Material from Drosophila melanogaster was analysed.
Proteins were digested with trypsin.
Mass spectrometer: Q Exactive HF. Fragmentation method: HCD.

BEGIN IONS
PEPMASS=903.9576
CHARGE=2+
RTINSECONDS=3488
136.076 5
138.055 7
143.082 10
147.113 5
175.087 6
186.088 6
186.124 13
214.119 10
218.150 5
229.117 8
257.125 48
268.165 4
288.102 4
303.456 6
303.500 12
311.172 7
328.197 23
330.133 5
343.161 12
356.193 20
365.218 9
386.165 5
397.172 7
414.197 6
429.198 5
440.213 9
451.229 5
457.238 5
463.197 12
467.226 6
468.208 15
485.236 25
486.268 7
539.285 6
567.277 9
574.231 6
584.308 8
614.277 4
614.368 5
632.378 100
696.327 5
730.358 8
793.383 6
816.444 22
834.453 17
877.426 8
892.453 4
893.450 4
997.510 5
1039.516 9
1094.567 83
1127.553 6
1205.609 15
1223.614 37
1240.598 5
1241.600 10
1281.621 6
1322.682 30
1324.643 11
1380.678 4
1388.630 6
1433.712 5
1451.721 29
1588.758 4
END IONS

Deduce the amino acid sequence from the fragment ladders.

For the precursor at m/z 903.9576 in charge state 2+, the neutral mass is 1805.901 Da.

Start at 19.018 (water plus a proton) and follow the y series from the C-terminus:
y1 147.113: +128.095 = K
y2 218.150: +71.037 = A
y3 365.218: +147.068 = F
y ion 632.378: +267.160 = an unread stretch
y ion 834.453: +202.075 = a mass that would fit A + M, or C + V, or D + S
y ion 997.510: +163.057 = Y
y ion 1094.567: +97.057 = P
y ion 1223.614: +129.047 = E
y ion 1322.682: +99.068 = V
y ion 1451.721: +129.039 = E
Final y -> MH+: 355.19 = an unread stretch

The b ions, taken from the N-terminus, build up from a proton (1.007):
b2 143.082: +142.075 = a mass that would fit A + A
b3 257.125: +114.043 = N
b4 356.193: +99.068 = V
b5 485.236: +129.043 = E
b6 584.308: +99.072 = V

Together the steps give [142.075]NVEVEPY[202.075][267.160]FAK, with each open stretch written as its mass.

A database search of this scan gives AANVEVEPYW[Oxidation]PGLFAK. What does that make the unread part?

- AA: calculated 142.074, observed 142.075
- W[Oxidation]: calculated 202.074, observed 202.075
- PGL: calculated 267.158, observed 267.160
The peptide's calculated mass is 1805.899 Da.

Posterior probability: 90%
Identified fragments: {"y(1)": 147.11, "y(2)": 218.15, "y(3)": 365.22, "y(6)": 632.38, "y(7)": 834.45, "y(8)": 997.51, "y(9)": 1094.57, "y(10)": 1223.61, "y(11)": 1322.68, "y(12)": 1451.72, "b(2)": 143.08, "b(3)": 257.13, "b(4)": 356.19, "b(5)": 485.24, "b(6)": 584.31, "y(10)-H2O": 1205.61, "y(12)-H2O": 1433.71, "b(5)-H2O": 467.23, "b(5)-NH3": 468.21, "b(6)-NH3": 567.28, "b(7)-NH3": 696.33, "a(4)": 328.20, "a(5)": 457.24, "int(AN)": 186.09, "int(NV-CO)": 186.12, "int(NV)": 214.12, "int(VE)": 229.12, "int(PGL)": 268.17, "int(NVE)": 343.16, "int(ANVE)": 414.20, "int(PYW[Oxidation])": 463.20, "int(PYW[Oxidation]PGL)": 730.36, "imm Y": 136.08}